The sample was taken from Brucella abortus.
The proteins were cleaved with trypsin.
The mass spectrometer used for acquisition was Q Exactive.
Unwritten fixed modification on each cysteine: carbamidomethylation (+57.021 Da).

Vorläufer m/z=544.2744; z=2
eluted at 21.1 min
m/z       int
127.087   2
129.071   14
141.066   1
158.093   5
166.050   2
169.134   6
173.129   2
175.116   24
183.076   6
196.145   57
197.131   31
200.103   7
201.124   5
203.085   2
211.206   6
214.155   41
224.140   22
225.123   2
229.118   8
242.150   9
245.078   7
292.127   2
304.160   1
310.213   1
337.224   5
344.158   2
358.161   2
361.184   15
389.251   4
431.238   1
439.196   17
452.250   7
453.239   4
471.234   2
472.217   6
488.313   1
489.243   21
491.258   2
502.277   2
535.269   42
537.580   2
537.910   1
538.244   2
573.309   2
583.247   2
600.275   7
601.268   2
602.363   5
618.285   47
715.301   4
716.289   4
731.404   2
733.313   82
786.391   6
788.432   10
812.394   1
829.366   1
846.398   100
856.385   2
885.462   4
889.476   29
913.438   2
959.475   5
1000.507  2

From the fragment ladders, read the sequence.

In neutral form, the 2+ precursor at m/z 544.2744 has a mass of 1086.534 Da.

Reading from the C-terminal end, the y series starts at water plus a proton (19.018):
y2 304.160: +285.142 = a gap (could be E + R, or V + W, in either order)
y3 361.184: +57.024 = G
y4 489.243: +128.059 = Q
y5 618.285: +129.042 = E
y6 733.313: +115.028 = D
y7 846.398: +113.085 = L/I
y8 959.475: +113.077 = L/I
Final y -> MH+: 128.07 = Q

What the steps support is QLLDEQG[285.142 Da]; they leave the rest open. Leu and Ile weigh the same, so both are written L.

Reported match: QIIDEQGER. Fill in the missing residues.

ER weighs 285.144, for the gap of 285.142.
Peptide mass: 1086.531 Da (calculated).

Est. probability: 99%
Marked peaks:
y1-NH3+ 158.093
internal-ID-CO 201.124
a2+ 214.155
b2-H2O+ 224.140
b2-NH3+ 225.123
internal-ID 229.118
b2+ 242.150
internal-DE 245.078
y2+ 304.160
b3-H2O+ 337.224
y3-NH3+ 344.158
internal-IDE 358.161
y3+ 361.184
b4-H2O+ 452.250
b4-NH3+ 453.239
y4-H2O+ 471.234
y4-NH3+ 472.217
y4+ 489.243
precursor-H2O++ 535.269
y5-H2O+ 600.275
y5+ 618.285
y6-H2O+ 715.301
y6-NH3+ 716.289
y6+ 733.313
y7-NH3+ 829.366
y7+ 846.398
y8+ 959.475